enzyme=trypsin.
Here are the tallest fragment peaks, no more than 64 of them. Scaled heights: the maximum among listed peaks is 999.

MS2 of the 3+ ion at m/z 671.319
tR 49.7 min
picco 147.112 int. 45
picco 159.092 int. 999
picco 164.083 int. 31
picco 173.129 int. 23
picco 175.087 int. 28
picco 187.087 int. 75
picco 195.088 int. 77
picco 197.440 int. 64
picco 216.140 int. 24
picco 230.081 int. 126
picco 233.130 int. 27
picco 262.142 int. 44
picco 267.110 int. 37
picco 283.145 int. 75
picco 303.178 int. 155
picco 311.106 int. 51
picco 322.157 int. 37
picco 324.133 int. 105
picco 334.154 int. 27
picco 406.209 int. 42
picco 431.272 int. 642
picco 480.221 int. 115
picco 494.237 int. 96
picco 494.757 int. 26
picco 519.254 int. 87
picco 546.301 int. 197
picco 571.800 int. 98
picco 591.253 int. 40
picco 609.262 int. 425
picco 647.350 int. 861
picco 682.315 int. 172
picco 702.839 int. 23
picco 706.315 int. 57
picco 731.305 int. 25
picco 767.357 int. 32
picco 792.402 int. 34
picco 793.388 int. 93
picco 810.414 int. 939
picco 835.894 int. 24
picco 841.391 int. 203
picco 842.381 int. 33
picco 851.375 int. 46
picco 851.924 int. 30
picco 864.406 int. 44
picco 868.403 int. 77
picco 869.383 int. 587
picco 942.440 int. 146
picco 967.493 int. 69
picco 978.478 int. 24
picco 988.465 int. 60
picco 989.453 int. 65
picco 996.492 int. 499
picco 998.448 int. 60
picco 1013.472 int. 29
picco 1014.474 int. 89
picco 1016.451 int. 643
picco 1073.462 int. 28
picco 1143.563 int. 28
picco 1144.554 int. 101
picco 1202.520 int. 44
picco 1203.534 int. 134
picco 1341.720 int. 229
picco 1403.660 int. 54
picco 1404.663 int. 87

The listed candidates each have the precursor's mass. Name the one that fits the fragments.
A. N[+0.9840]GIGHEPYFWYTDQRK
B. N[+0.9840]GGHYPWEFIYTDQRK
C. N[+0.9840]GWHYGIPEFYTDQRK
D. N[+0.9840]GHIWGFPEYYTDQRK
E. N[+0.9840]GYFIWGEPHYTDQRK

Candidate A, N[+0.9840]GIGHEPYFWYTDQRK. The number of matched b and y ions is 15 for A, 8 for B, 7 for C, 9 for D and 7 for E.

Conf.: probable, 85%
Peak annotations:
147.112,y1
159.092,immonium W
195.088,int. GH
216.140,y3(2+)
267.110,int. HE
324.133,int. GHE
334.154,int. FW
431.272,y3
480.221,b5
546.301,y4
591.253,b6-H2O
609.262,b6
647.350,y5
706.315,b7
792.402,y6-H2O
793.388,y6-NH3
810.414,y6
841.391,a8
851.375,b8-H2O
869.383,b8
978.478,y7-H2O
996.492,y7
998.448,b9-H2O
1016.451,b9
1143.563,y8
1202.520,b10
1403.660,y10
1404.663,y10+i